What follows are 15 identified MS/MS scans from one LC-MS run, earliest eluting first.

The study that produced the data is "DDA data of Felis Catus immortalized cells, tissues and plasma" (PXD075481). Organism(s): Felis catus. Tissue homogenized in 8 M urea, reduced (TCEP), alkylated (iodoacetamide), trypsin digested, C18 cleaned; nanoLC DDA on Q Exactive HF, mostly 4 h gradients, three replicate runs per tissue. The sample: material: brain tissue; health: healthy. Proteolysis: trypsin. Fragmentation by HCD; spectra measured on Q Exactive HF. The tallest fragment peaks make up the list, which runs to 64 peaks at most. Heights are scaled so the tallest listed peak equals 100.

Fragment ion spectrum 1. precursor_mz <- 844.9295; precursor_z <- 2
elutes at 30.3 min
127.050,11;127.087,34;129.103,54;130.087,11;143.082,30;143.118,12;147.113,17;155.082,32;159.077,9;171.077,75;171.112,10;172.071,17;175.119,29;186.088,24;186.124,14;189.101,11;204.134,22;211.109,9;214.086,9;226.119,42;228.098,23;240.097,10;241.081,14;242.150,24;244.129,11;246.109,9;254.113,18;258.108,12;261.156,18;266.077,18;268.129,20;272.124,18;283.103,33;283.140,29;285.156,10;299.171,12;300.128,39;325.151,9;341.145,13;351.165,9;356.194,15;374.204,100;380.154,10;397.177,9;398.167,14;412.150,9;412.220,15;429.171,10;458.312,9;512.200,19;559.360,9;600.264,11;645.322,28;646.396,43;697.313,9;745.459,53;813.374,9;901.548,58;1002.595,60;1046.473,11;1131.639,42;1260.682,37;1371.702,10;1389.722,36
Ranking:
- NGQEEETGVVSTGLIR 99%
Labelled peaks:
1002.595 → y_10
901.548 → y_9
745.459 → y_7
646.396 → y_6
1131.639 → y_11
300.128 → b_3
1260.682 → y_12
1389.722 → y_13
283.103 → b_3-17
175.119 → y_1
228.098 → internal-STG-18
172.071 → b_2
429.171 → b_4
1371.702 → y_13-18
412.150 → b_4-17
246.109 → internal-STG
559.360 → y_5
458.312 → y_4

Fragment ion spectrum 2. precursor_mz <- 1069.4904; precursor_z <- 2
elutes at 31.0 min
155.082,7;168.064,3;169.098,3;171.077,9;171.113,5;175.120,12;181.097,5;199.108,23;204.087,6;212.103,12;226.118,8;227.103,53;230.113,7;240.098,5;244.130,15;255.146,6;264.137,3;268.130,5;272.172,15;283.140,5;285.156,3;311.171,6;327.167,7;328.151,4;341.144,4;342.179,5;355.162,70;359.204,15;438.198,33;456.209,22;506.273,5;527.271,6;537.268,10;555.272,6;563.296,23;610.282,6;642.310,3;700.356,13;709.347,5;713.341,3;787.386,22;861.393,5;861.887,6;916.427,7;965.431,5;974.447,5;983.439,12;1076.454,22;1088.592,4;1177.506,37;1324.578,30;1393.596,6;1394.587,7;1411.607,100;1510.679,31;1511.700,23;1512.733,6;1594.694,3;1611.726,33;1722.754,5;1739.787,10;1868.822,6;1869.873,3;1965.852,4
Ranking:
- ATPEQTVSFTC(cam)ESHGFSPR 99%
Labelled peaks:
1411.607 → y_12
355.162 → internal-PEQ
227.103 → internal-PE
1177.506 → y_10
1611.726 → y_14
1510.679 → y_13
1324.578 → y_11
199.108 → internal-TP
563.296 → y_5
1076.454 → y_9
456.209 → internal-TPEQ
787.386 → y_7
359.204 → y_3
272.172 → y_2
700.356 → y_6
212.103 → internal-QT-18
175.120 → y_1
983.439 → y_17(2+)
1739.787 → y_15
916.427 → y_8
155.082 → b_2-18
230.113 → internal-QT
1394.587 → y_12-17
1868.822 → y_16
1393.596 → y_12-18
610.282 → b_6-18
861.887 → y_15-17(2+)
255.146 → y_2-17
1722.754 → y_15-17
974.447 → y_17-18(2+)
861.393 → y_15-18(2+)
709.347 → b_7-18
181.097 → internal-TP-18
506.273 → y_4
342.179 → y_3-17
171.113 → internal-TP-28
328.151 → internal-TPE
1594.694 → y_14-17
642.310 → internal-PEQTVS

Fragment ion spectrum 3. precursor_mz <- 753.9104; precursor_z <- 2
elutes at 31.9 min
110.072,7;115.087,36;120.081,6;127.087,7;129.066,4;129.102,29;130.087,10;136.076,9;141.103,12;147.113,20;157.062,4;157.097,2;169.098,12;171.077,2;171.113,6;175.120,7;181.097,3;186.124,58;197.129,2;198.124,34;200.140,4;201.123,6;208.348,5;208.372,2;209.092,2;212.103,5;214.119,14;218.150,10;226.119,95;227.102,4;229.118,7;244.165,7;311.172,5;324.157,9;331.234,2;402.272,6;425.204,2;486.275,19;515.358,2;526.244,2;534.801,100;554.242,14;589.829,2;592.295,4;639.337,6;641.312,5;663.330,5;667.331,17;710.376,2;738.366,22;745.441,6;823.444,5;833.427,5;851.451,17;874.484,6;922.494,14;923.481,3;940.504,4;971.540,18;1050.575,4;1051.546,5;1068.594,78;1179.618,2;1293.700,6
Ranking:
- NVPQPPETEIALAK 99%
Labelled peaks:
534.801 → y_10(2+)
226.119 → internal-PQ
1068.594 → y_10
186.124 → a_2
198.124 → internal-PQ-28
129.102 → y_1-18
147.113 → y_1
486.275 → y_9(2+)
971.540 → y_9
667.331 → internal-PPETEI
214.119 → b_2
130.087 → y_1-17
218.150 → y_2
324.157 → internal-PPE
1293.700 → y_12
201.123 → y_2-17
745.441 → y_7
402.272 → y_4
874.484 → y_8
311.172 → b_3
641.312 → internal-PETEIA
227.102 → internal-PE
1050.575 → y_10-18
200.140 → y_2-18
331.234 → y_3
209.092 → internal-PE-18
589.829 → y_11-18(2+)
515.358 → y_5
1179.618 → y_11-17
197.129 → internal-VP
425.204 → internal-PPET

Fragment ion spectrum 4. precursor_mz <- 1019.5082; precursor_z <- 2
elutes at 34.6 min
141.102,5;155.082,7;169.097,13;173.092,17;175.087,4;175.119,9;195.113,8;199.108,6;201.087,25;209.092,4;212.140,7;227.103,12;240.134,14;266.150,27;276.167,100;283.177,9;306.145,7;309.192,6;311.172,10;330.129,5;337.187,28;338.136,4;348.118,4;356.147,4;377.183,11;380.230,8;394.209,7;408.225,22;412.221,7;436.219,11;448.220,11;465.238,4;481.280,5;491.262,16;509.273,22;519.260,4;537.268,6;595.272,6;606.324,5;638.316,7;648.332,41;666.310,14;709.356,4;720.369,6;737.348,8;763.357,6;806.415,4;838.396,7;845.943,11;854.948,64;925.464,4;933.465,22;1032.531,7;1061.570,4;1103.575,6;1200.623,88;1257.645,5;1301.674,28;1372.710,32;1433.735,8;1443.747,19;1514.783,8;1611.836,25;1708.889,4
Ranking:
- AEEPPAAATPAVGLDSGLDTR 99%
Labelled peaks:
276.167 → y_2
1200.623 → y_12
854.948 → y_18(2+)
648.332 → y_6
1372.710 → y_14
337.187 → internal-PPAA
1301.674 → y_13
266.150 → internal-PPA
201.087 → b_2
1611.836 → y_17
408.225 → internal-PPAAA
933.465 → y_9
509.273 → internal-PPAAAT
1443.747 → y_15
173.092 → a_2
666.310 → b_7
240.134 → internal-PAA
169.097 → internal-PA
227.103 → internal-EP
845.943 → y_18-18(2+)
311.172 → internal-PAAA
175.119 → y_1
737.348 → b_8
195.113 → internal-PP
1514.783 → y_16
412.221 → internal-PAAAT
838.396 → b_9
638.316 → a_7
1032.531 → y_10
1103.575 → y_11
595.272 → b_6
763.357 → y_7
199.108 → internal-TP
141.102 → internal-PA-28
330.129 → b_3
1257.645 → b_14-18
1708.889 → y_18
709.356 → a_8
338.136 → internal-EEP-18
356.147 → internal-EEP
806.415 → y_17(2+)
209.092 → internal-EP-18

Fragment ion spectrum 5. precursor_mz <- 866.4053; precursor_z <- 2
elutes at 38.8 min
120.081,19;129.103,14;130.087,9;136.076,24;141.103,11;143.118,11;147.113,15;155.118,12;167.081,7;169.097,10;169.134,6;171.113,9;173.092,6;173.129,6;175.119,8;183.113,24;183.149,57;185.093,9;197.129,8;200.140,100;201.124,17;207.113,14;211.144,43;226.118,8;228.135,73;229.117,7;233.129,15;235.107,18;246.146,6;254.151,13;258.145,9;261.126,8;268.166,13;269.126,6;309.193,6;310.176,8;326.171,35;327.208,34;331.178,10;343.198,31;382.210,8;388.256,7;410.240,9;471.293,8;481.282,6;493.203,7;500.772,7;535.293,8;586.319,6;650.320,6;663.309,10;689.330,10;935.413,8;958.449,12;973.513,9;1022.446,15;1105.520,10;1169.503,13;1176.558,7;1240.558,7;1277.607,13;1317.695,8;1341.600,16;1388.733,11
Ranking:
- NLVTAFSSM(ox)DDM(ox)LQK 90%
Labelled peaks:
200.140 → a_2
228.135 → b_2
120.081 → Imm-F
1341.600 → y_12-64
1022.446 → y_9-64
147.113 → y_1
129.103 → y_1-18
130.087 → y_1-17
258.145 → y_2-17
410.240 → b_4-18
471.293 → y_4-64
935.413 → y_8-64
535.293 → y_4
310.176 → b_3-17
1240.558 → y_11-64
388.256 → y_3
309.193 → b_3-18
481.282 → b_5-18
650.320 → y_5
586.319 → y_5-64

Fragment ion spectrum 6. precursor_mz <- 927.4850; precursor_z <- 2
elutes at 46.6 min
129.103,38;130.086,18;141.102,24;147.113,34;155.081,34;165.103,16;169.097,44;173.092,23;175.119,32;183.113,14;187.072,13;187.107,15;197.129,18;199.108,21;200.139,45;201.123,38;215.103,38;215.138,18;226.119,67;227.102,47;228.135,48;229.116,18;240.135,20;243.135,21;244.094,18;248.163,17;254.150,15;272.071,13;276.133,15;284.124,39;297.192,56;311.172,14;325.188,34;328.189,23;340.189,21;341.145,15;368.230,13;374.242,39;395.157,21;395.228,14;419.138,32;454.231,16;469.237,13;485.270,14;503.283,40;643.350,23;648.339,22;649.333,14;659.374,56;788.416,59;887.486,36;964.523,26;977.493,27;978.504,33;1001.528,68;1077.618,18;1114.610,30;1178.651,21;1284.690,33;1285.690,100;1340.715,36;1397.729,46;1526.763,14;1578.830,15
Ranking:
- VDIEGPEINVEGVEGGLK 99%
Labelled peaks:
1001.528 → y_10
788.416 → y_8
659.374 → y_7
228.135 → internal-GGL
1397.729 → y_14
503.283 → y_5
284.124 → internal-EGP
374.242 → y_4
215.103 → b_2
129.103 → y_1-18
1340.715 → y_13
887.486 → y_9
147.113 → y_1
1114.610 → y_11
328.189 → b_3
340.189 → internal-PEI
244.094 → internal-EGG
130.086 → y_1-17
454.231 → internal-PEIN
187.107 → a_2
485.270 → y_5-18
1526.763 → y_15

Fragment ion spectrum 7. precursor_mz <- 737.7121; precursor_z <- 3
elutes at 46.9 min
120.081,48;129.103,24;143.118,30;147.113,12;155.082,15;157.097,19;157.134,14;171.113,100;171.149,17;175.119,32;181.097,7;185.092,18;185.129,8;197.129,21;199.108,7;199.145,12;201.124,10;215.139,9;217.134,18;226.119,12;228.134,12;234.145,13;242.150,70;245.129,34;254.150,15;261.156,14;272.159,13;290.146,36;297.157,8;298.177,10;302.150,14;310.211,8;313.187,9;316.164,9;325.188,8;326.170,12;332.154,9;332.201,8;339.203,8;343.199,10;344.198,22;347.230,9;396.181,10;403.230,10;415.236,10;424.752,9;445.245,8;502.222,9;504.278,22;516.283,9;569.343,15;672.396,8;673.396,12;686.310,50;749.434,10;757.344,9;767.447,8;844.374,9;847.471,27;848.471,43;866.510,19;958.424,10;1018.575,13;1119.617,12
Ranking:
- VVNPTNTIPGFLNSAPSPDDR 90%
Labelled peaks:
686.310 → y_6
120.081 → Imm-F
290.146 → y_2
175.119 → y_1
171.149 → a_2
302.150 → internal-PGF
199.145 → b_2
415.236 → internal-IPGF
958.424 → y_9
757.344 → y_7
844.374 → y_8
502.222 → y_4
313.187 → b_3
Likely interfering peptide: VAALTGLPFVTAANK, 2+, precursor 736.92. Ions: y_1 147.113, b_2 171.113, b_3 242.150, y_2 261.156, y_4 403.230, y_5 504.278, y_8 847.471

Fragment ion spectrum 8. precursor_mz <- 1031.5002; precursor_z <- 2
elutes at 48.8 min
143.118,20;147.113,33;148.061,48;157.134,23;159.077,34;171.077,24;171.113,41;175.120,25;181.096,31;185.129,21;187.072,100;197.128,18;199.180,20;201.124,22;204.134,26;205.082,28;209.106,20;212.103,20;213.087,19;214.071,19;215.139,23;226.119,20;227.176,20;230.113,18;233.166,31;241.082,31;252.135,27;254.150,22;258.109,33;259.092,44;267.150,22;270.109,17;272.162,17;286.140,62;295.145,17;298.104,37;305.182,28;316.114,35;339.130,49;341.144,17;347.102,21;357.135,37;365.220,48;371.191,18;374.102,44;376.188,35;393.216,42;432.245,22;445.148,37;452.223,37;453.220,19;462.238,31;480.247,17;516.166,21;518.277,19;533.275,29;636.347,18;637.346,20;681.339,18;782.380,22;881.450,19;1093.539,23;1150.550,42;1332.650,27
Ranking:
- QPALSAAC(cam)LGPDVTTQYGGR 90%
Labelled peaks:
1150.550 → y_11
393.216 → b_4-17
452.223 → y_4
175.120 → y_1
1093.539 → y_10
782.380 → y_7
226.119 → b_2
881.450 → y_8
681.339 → y_6
480.247 → b_5-17

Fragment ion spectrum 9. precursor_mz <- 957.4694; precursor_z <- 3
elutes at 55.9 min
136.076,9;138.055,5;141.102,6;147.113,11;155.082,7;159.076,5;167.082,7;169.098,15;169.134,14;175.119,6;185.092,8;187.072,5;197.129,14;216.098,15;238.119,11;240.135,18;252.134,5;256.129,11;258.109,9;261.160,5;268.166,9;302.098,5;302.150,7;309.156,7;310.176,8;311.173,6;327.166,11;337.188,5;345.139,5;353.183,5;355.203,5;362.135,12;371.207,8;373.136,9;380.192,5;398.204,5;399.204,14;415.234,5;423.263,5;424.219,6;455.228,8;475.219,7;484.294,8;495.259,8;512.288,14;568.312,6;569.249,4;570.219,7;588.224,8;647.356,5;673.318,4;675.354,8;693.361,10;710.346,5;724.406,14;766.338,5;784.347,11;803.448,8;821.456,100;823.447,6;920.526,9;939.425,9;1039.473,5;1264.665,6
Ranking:
- AGEDSQPVPSAPAASQLSQEVPPGFLYK 90%
Labelled peaks:
821.456 → y_7
240.135 → internal-APA
399.204 → internal-PPGF
512.288 → internal-PPGFL
724.406 → y_6
327.166 → internal-SAPA
147.113 → y_1
256.129 → internal-PSA
238.119 → internal-PSA-18
784.347 → b_8
373.136 → b_4
136.076 → Imm-Y
258.109 → b_3
920.526 → y_8
675.354 → internal-PPGFLY
588.224 → b_6
455.228 → internal-PAASQ
310.176 → y_2
495.259 → internal-PSAPAA
302.150 → internal-PGF
570.219 → b_6-18
424.219 → internal-PSAPA
568.312 → internal-PAASQL
1264.665 → y_11
311.173 → internal-APAA
302.098 → internal-GED
766.338 → b_8-18
1039.473 → b_11
252.134 → internal-PPG
415.234 → internal-PGFL
345.139 → a_4
423.263 → y_3
353.183 → internal-PSAP

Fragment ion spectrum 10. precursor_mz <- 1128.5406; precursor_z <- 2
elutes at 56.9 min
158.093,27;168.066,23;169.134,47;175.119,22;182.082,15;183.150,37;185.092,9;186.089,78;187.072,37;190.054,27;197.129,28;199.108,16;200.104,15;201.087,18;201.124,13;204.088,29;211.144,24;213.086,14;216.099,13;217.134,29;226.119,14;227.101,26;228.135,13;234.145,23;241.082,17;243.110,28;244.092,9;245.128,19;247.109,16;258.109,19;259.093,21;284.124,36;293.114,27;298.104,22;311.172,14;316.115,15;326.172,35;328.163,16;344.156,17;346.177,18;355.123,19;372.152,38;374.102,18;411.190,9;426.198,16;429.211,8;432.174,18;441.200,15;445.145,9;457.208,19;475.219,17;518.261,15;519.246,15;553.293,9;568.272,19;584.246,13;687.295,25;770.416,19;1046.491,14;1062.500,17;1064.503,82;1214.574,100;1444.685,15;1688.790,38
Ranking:
- NAGEPVPFTEPPESFEFYAK 90%
Labelled peaks:
1214.574 → y_10
186.089 → b_2
1688.790 → y_14
372.152 → b_4
284.124 → internal-GEP
326.172 → internal-EPV
243.110 → b_3
158.093 → a_2
258.109 → internal-AGE
355.123 → b_4-17
568.272 → b_6
346.177 → internal-PFT
344.156 → a_4
1062.500 → y_19-18(2+)
475.219 → internal-PFTE
1444.685 → y_12
201.124 → y_2-17
411.190 → internal-PPES

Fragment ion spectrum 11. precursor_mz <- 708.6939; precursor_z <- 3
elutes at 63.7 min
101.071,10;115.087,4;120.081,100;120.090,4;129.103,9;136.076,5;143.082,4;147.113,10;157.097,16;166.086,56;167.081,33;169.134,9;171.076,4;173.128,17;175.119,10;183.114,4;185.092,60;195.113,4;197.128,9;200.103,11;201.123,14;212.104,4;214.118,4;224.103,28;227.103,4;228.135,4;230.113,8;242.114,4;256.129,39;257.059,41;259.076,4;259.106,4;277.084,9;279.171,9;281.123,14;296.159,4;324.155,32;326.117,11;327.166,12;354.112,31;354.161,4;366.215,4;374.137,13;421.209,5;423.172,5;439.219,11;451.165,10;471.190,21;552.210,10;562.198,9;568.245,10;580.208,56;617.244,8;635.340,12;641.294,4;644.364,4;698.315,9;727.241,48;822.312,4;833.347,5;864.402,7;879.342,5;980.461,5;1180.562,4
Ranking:
- (ac)-AAAAQFSLTQLSSGNPVYEK 90%
Labelled peaks:
120.081 → Imm-F
185.092 → b_2
256.129 → b_3
167.081 → b_2-18
157.097 → a_2
327.166 → b_4
635.340 → y_5
439.219 → y_3
147.113 → y_1
101.071 → Imm-Q
129.103 → y_1-18
136.076 → Imm-Y
421.209 → y_3-18
980.461 → y_9
214.118 → internal-AAA
228.135 → a_3
259.106 → internal-SGN

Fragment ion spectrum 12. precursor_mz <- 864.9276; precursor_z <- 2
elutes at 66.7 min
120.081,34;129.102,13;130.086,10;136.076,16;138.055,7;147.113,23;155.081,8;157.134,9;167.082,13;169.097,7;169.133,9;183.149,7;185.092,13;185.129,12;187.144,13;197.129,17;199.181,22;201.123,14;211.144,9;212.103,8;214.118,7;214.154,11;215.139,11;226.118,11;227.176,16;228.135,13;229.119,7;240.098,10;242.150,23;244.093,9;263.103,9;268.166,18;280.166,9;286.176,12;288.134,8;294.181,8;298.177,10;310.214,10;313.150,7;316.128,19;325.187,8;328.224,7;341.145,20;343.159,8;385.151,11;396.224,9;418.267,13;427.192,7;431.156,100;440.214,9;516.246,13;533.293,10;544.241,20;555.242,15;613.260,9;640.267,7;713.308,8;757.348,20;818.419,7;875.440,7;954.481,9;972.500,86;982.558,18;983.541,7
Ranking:
- (pyro)-QGFDLNVPGGEVDASLK 99%
Labelled peaks:
431.156 → b_4
972.500 → y_10
120.081 → Imm-F
147.113 → y_1
757.348 → b_7
544.241 → b_5
341.145 → internal-PGGE
316.128 → b_3
197.129 → internal-VP
555.242 → internal-PGGEVD
201.123 → internal-SL
129.102 → y_1-18
418.267 → y_4
228.135 → internal-LN
516.246 → a_5
533.293 → y_5
130.086 → y_1-17
244.093 → internal-GGE
169.133 → internal-VP-28
440.214 → internal-PGGEV
954.481 → y_10-18
263.103 → internal-FD
155.081 → internal-PG
288.134 → a_3
212.103 → internal-PGG
343.159 → internal-DLN
875.440 → y_9
640.267 → b_6-18
229.119 → internal-DL
214.118 → internal-NV
818.419 → y_8

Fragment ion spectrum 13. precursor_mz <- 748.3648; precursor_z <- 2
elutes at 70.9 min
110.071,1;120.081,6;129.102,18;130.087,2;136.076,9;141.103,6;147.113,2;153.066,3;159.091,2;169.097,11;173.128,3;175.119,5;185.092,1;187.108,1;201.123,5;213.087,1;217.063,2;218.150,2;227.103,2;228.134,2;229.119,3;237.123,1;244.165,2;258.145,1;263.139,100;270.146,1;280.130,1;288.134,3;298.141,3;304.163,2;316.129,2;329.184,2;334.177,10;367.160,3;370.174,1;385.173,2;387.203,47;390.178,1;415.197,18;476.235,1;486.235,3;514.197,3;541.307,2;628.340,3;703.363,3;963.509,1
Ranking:
- QSVSMFLGAVEEAK 90%
Labelled peaks:
129.102 → y_1-18
120.081 → Imm-F
201.123 → y_2-17
703.363 → y_7
298.141 → b_3-17
218.150 → y_2
147.113 → y_1
329.184 → y_3-18
385.173 → b_4-17
130.087 → y_1-17
476.235 → y_4
963.509 → y_9

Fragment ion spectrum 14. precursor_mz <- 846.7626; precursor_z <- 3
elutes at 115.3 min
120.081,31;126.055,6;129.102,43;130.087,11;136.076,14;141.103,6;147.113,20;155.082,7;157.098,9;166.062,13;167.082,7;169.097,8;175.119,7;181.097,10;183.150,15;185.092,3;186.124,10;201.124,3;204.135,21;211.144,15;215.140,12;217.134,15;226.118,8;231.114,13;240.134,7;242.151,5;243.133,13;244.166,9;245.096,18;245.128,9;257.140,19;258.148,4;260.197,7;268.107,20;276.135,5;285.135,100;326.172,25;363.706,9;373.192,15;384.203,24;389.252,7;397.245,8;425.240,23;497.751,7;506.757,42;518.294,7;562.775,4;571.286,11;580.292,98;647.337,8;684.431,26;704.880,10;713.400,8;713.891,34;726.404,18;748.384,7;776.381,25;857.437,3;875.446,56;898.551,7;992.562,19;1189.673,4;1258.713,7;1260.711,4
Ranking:
- QFDSPM(ox)PSPFQAGSFTLPLDVIK 90%
Labelled peaks:
129.102 → y_1-18
120.081 → Imm-F
684.431 → y_6
147.113 → y_1
130.087 → y_1-17
898.551 → y_8
260.197 → y_2
276.135 → b_2
1260.711 → y_12
1189.673 → y_11

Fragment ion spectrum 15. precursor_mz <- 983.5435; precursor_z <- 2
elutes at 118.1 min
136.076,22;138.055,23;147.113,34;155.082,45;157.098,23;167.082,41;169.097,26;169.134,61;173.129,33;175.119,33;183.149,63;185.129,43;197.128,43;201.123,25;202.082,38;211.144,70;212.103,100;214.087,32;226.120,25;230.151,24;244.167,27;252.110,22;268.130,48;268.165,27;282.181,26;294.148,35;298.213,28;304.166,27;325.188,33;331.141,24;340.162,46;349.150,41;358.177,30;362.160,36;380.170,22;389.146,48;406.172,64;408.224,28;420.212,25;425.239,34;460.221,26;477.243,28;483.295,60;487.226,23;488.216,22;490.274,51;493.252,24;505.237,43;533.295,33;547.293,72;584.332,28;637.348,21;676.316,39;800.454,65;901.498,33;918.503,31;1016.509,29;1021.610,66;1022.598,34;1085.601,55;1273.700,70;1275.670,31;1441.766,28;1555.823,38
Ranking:
- LALLGGPAPNTGAALDFVLR 90%
Labelled peaks:
1273.700 → y_12
185.129 → b_2
1555.823 → y_16
175.119 → y_1
918.503 → y_19-17(2+)
298.213 → b_3
637.348 → y_12(2+)